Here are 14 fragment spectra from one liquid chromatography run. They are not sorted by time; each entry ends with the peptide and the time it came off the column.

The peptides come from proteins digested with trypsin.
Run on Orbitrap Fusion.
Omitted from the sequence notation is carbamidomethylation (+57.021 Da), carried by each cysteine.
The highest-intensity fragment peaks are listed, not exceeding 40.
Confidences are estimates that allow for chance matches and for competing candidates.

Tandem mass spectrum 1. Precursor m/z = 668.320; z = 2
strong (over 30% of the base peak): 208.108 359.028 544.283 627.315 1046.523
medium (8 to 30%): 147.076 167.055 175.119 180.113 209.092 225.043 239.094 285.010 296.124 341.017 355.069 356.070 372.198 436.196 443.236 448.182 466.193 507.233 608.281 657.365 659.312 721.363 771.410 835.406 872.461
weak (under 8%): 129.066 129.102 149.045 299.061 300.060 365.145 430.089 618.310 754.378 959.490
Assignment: QPSSTNLTAGGM(+15.99)R
Conf.: 0.99
Ion assignments: 175.12 = y1, 436.20 = y4, 507.23 = y5, 608.28 = y6, 721.36 = y7, 835.41 = y8, 372.20 = y4-CH4SO, 443.24 = y5-CH4SO, 544.28 = y6-CH4SO, 657.37 = y7-CH4SO, 771.41 = y8-CH4SO, 872.46 = y9-CH4SO, 959.49 = y10-CH4SO, 1046.52 = y11-CH4SO, 208.11 = b2-H2O, 209.09 = b2-NH3, 296.12 = b3-NH3, 659.31 = parent-H2O^2
Elution time: 25.6 minutes

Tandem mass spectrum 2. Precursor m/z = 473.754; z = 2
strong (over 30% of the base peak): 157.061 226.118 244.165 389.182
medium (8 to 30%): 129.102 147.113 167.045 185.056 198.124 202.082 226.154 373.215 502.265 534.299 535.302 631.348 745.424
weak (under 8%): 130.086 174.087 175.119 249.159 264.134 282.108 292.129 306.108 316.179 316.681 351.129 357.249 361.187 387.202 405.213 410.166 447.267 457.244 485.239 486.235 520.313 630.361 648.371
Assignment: SNPQYIPK
Conf.: 0.99
Ion assignments: 147.11 = y1, 244.17 = y2, 357.25 = y3, 520.31 = y4, 648.37 = y5, 745.42 = y6, 373.22 = y6^2, 202.08 = b2, 129.10 = y1-H2O, 130.09 = y1-NH3, 226.15 = y2-H2O, 631.35 = y5-NH3, 316.18 = y5-NH3^2, 185.06 = b2-NH3, 282.11 = b3-NH3, 410.17 = b4-NH3, 174.09 = a2, 389.18 = internal-PQY, 405.21 = internal-QYI, 502.27 = internal-PQYI
Elution time: 27.5 minutes

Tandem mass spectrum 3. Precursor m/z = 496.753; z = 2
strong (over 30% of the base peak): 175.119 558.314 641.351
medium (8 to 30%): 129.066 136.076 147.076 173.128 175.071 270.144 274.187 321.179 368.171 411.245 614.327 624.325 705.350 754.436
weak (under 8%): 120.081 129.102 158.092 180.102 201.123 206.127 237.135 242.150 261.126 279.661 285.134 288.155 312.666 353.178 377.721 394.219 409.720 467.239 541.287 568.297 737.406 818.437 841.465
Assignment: SSIM(+15.99)FHVR
Conf.: 0.99
Ion assignments: 175.12 = y1, 274.19 = y2, 411.25 = y3, 558.31 = y4, 279.66 = y4^2, 705.35 = y5, 353.18 = y5^2, 818.44 = y6, 409.72 = y6^2, 175.07 = b2, 288.16 = b3, 158.09 = y1-NH3, 394.22 = y3-NH3, 541.29 = y4-NH3, 641.35 = y5-CH4SO, 321.18 = y5-CH4SO^2, 754.44 = y6-CH4SO, 377.72 = y6-CH4SO^2, 841.47 = y7-CH4SO, 270.14 = b3-H2O, 147.08 = a2, 173.13 = internal-SI-CO, 201.12 = internal-SI, 237.14 = internal-HV, 261.13 = internal-IM(+15.99), 285.13 = internal-FH, 120.08 = F immonium
Elution time: 28.8 minutes

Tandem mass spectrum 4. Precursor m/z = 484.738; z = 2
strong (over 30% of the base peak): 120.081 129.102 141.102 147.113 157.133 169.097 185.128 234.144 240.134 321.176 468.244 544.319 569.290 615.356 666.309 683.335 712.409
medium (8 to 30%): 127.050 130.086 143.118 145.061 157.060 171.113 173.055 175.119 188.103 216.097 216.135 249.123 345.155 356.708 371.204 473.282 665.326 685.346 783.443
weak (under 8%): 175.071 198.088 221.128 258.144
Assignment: DGLNTFSSK
Conf.: 0.99
Ion assignments: 147.11 = y1, 234.14 = y2, 321.18 = y3, 468.24 = y4, 569.29 = y5, 683.34 = y6, 173.06 = b2, 129.10 = y1-H2O, 130.09 = y1-NH3, 216.14 = y2-H2O, 665.33 = y6-H2O, 666.31 = y6-NH3, 145.06 = a2, 258.14 = a3, 120.08 = F immonium
Elution time: 30.5 minutes

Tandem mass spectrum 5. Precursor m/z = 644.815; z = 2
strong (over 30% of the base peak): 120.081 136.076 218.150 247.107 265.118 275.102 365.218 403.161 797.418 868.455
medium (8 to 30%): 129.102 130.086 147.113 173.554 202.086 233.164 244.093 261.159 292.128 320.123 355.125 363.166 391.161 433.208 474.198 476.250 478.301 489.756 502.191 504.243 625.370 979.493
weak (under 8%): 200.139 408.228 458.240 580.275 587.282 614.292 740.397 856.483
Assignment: EYQAGDFIFAK
Conf.: 0.99
Ion assignments: 147.11 = y1, 218.15 = y2, 365.22 = y3, 478.30 = y4, 625.37 = y5, 740.40 = y6, 797.42 = y7, 868.46 = y8, 129.10 = y1-H2O, 130.09 = y1-NH3, 200.14 = y2-H2O, 979.49 = y9-NH3, 489.76 = y9-H2O^2, 275.10 = b2-H2O, 403.16 = b3-H2O, 474.20 = b4-H2O, 265.12 = a2, 233.16 = internal-FI-CO, 244.09 = internal-AGD, 261.16 = internal-FI, 292.13 = internal-YQ, 320.12 = internal-GDF, 363.17 = internal-YQA, 391.16 = internal-AGDF, 408.23 = internal-FIF, 433.21 = internal-GDFI, 120.08 = F immonium, 136.08 = Y immonium
Elution time: 39.1 minutes

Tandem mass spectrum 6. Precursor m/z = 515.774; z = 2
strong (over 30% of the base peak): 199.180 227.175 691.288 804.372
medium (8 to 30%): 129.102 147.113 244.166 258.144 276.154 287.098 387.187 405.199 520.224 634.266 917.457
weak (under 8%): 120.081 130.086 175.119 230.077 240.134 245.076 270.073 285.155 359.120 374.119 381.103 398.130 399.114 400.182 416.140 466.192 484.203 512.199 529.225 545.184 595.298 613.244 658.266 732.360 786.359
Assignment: ILLGNDEEK
Conf.: 0.99
Ion assignments: 147.11 = y1, 276.15 = y2, 405.20 = y3, 520.22 = y4, 634.27 = y5, 691.29 = y6, 804.37 = y7, 917.46 = y8, 227.18 = b2, 129.10 = y1-H2O, 130.09 = y1-NH3, 258.14 = y2-H2O, 387.19 = y3-H2O, 786.36 = y7-H2O, 199.18 = a2, 230.08 = internal-ND, 245.08 = internal-DE, 285.16 = internal-LGN, 287.10 = internal-GND, 359.12 = internal-NDE, 374.12 = internal-DEE, 400.18 = internal-LGND, 416.14 = internal-GNDE
Elution time: 30.0 minutes

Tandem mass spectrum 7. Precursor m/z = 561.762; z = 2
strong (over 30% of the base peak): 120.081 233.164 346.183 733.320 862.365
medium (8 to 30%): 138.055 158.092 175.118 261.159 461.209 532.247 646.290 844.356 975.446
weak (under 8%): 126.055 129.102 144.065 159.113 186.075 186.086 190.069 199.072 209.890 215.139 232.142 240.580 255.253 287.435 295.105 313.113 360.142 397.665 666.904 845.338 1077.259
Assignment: FIESNADNGR
Conf.: 0.99
Ion assignments: 175.12 = y1, 232.14 = y2, 346.18 = y3, 461.21 = y4, 532.25 = y5, 646.29 = y6, 733.32 = y7, 862.37 = y8, 975.45 = y9, 261.16 = b2, 158.09 = y1-NH3, 844.36 = y8-H2O, 845.34 = y8-NH3, 233.16 = a2, 186.09 = internal-NA, 120.08 = F immonium
Elution time: 25.9 minutes

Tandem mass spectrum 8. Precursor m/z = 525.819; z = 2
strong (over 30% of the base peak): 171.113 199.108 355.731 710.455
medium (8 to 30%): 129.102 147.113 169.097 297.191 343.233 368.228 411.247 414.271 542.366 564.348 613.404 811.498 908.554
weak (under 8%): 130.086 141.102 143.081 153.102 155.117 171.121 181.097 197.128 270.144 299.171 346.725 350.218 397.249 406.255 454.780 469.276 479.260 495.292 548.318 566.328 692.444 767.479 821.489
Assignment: AAPTPAKVPAK
Conf.: 0.99
Ion assignments: 147.11 = y1, 414.27 = y4, 542.37 = y5, 613.40 = y6, 710.46 = y7, 355.73 = y7^2, 811.50 = y8, 406.26 = y8^2, 908.55 = y9, 454.78 = y9^2, 143.08 = b2, 129.10 = y1-H2O, 130.09 = y1-NH3, 297.19 = y3-H2O, 141.10 = internal-AP-CO, 169.10 = internal-AP, 171.11 = internal-PT-CO, 181.10 = internal-PT-H2O, 197.13 = internal-VP, 199.11 = internal-PT, 270.14 = internal-APT, 495.29 = internal-PTPAK, 564.35 = internal-PAKVPA
Elution time: 23.5 minutes

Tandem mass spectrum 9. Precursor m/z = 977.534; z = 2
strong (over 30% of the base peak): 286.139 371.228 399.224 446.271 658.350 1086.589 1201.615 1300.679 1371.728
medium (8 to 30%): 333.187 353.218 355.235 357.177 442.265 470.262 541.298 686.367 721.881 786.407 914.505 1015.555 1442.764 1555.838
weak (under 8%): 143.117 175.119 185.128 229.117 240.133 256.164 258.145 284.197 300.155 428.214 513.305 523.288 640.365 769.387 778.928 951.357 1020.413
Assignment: IDGILAAVDATKQPDLASR
Conf.: 0.99
Ion assignments: 175.12 = y1, 333.19 = y3, 446.27 = y4, 658.35 = y6, 786.41 = y7, 914.51 = y8, 1015.56 = y9, 1086.59 = y10, 1201.62 = y11, 1300.68 = y12, 1371.73 = y13, 686.37 = y13^2, 1442.76 = y14, 721.88 = y14^2, 1555.84 = y15, 229.12 = b2, 286.14 = b3, 399.22 = b4, 769.39 = y7-NH3, 258.15 = a3, 371.23 = a4, 185.13 = internal-LA, 256.16 = internal-LAA, 284.20 = internal-GIL, 300.16 = internal-DLA, 355.24 = internal-GILA, 357.18 = internal-AAVD
Elution time: 38.0 minutes

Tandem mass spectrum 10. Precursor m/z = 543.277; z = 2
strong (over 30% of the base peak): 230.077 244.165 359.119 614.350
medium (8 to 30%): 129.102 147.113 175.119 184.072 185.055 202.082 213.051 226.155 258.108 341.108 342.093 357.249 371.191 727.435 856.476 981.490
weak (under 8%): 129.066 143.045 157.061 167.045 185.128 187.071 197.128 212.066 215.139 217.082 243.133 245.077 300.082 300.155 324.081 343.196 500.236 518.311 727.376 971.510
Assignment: NDEIAGELPK
Conf.: 0.99
Ion assignments: 147.11 = y1, 244.17 = y2, 357.25 = y3, 614.35 = y6, 727.44 = y7, 856.48 = y8, 971.51 = y9, 230.08 = b2, 359.12 = b3, 129.10 = y1-H2O, 226.16 = y2-H2O, 212.07 = b2-H2O, 213.05 = b2-NH3, 341.11 = b3-H2O, 342.09 = b3-NH3, 202.08 = a2, 129.07 = internal-AG, 185.13 = internal-IA, 187.07 = internal-GE, 215.14 = internal-EI-CO, 217.08 = internal-DE-CO, 243.13 = internal-EI, 245.08 = internal-DE, 258.11 = internal-AGE, 300.16 = internal-GEL, 371.19 = internal-EIAG
Elution time: 31.4 minutes

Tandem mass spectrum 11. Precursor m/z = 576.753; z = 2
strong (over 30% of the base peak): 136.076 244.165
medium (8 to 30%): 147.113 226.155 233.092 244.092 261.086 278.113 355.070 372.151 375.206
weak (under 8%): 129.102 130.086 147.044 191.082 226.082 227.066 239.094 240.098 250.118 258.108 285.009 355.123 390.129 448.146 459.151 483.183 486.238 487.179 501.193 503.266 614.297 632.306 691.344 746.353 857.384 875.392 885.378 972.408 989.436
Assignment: YNENEQMPK
Conf.: 0.99
Ion assignments: 147.11 = y1, 244.17 = y2, 375.21 = y3, 503.27 = y4, 632.31 = y5, 746.35 = y6, 875.39 = y7, 989.44 = y8, 278.11 = b2, 129.10 = y1-H2O, 130.09 = y1-NH3, 226.16 = y2-H2O, 486.24 = y4-NH3, 614.30 = y5-H2O, 857.38 = y7-H2O, 972.41 = y8-NH3, 261.09 = b2-NH3, 390.13 = b3-NH3, 250.12 = a2, 226.08 = internal-NE-H2O, 240.10 = internal-EQ-H2O, 244.09 = internal-NE, 258.11 = internal-EQ, 372.15 = internal-NEQ, 487.18 = internal-NENE, 501.19 = internal-ENEQ, 136.08 = Y immonium
Elution time: 25.8 minutes

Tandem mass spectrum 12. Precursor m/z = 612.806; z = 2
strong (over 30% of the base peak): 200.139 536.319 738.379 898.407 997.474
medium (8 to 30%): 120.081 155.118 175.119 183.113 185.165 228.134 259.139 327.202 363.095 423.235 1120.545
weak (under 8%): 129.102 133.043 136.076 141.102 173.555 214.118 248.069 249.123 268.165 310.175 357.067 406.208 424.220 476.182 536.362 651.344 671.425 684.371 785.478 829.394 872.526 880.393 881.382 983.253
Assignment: NLVCSDLFTR
Conf.: 0.99
Ion assignments: 175.12 = y1, 423.24 = y3, 536.32 = y4, 651.34 = y5, 738.38 = y6, 898.41 = y7, 997.47 = y8, 228.13 = b2, 327.20 = b3, 259.14 = y2-NH3, 406.21 = y3-NH3, 880.39 = y7-H2O, 881.38 = y7-NH3, 310.18 = b3-NH3, 200.14 = a2, 248.07 = internal-CS, 249.12 = internal-FT, 363.10 = internal-CSD, 476.18 = internal-CSDL, 120.08 = F immonium, 133.04 = C(cam) immonium
Elution time: 37.7 minutes

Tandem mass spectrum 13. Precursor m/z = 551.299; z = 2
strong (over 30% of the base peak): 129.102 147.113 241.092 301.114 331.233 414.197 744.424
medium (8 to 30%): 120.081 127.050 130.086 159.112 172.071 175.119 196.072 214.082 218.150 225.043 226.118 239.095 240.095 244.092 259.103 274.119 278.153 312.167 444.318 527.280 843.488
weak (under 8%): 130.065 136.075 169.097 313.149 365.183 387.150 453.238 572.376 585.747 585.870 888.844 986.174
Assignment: GGGSVGDQLLAK
Conf.: 0.99
Ion assignments: 147.11 = y1, 218.15 = y2, 331.23 = y3, 444.32 = y4, 572.38 = y5, 744.42 = y7, 843.49 = y8, 172.07 = b3, 259.10 = b4, 129.10 = y1-H2O, 130.09 = y1-NH3, 241.09 = b4-H2O, 244.09 = internal-DQ, 301.11 = internal-GDQ, 414.20 = internal-GDQL
Elution time: 31.2 minutes

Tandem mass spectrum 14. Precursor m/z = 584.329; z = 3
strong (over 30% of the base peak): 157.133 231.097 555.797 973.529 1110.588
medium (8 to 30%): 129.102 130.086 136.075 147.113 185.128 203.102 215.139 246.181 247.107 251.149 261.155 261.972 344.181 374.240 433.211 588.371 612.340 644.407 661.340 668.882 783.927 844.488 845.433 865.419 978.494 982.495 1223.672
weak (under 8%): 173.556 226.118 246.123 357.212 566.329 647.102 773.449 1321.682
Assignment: AITEILHEAERLEVK
Conf.: 0.99
Ion assignments: 147.11 = y1, 246.18 = y2, 644.41 = y5, 773.45 = y6, 844.49 = y7, 973.53 = y8, 1110.59 = y9, 555.80 = y9^2, 1223.67 = y10, 612.34 = y10^2, 668.88 = y11^2, 783.93 = y13^2, 185.13 = b2, 129.10 = y1-H2O, 130.09 = y1-NH3, 357.21 = y3-H2O, 157.13 = a2, 203.10 = internal-TE-CO, 215.14 = internal-IT, 231.10 = internal-TE, 251.15 = internal-LH, 344.18 = internal-ITE
Elution time: 37.7 minutes